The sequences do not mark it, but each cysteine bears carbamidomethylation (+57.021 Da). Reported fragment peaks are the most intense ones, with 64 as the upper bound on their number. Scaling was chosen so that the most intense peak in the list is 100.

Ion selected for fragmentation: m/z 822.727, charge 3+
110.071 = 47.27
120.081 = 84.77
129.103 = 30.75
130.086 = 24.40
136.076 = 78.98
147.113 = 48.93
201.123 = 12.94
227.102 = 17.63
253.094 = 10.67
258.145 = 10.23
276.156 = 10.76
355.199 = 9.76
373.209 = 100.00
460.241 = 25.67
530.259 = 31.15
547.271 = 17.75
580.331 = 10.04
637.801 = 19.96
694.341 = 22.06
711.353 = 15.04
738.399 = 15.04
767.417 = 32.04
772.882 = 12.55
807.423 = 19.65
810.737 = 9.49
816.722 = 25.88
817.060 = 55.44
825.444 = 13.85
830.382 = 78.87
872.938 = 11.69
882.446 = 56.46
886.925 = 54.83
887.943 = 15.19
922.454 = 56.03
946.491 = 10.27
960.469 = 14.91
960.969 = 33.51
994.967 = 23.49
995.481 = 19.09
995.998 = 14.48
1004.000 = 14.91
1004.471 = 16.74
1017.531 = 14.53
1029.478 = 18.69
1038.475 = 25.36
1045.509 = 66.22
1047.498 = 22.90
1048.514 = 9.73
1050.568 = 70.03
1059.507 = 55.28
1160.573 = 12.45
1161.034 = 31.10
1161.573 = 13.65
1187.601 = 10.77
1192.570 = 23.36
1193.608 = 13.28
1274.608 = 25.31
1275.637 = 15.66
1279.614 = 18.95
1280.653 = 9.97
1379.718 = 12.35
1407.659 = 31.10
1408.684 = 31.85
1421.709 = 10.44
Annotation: 147.113 y1, 276.156 y2, 373.209 y3, 460.241 y4, 547.271 y5, 694.341 y6, 807.423 y7, 922.454 y8, 1059.507 y9, 530.259 y9²⁺, 1274.608 y11, 637.801 y11²⁺, 580.331 b4, 738.399 b6, 882.446 b8, 1045.509 b9, 1192.570 b10, 1279.614 b11, 1407.659 b12, 772.882 b13²⁺, 830.382 b14²⁺, 886.925 b15²⁺, 960.469 b16²⁺, 1047.498 b18²⁺, 129.103 y1-H2O, 130.086 y1-NH3, 258.145 y2-H2O, 355.199 y3-H2O, 994.967 b17-H2O²⁺, 1038.475 b18-H2O²⁺, 816.722 precursor-H2O³⁺, 817.060 precursor-NH3³⁺, 227.102 internal PE, 253.094 internal HD, 110.071 imm(H), 120.081 imm(F), 136.076 imm(Y), 960.969 b16²⁺ iso1
Possible sequences:
1) RLYFGTSGYFSQHDLFSSPEK [99%]
Chemical formula: C114H160N28O34 | Monoisotopic mass: 2465.1652 Da | Matched intensity: 74% | Bond coverage: 15 of 20 | Protein: Thyroglobulin (TG, P01266) | Location: 374-394

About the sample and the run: The sample originates from Homo sapiens. Acquired with HCD fragmentation.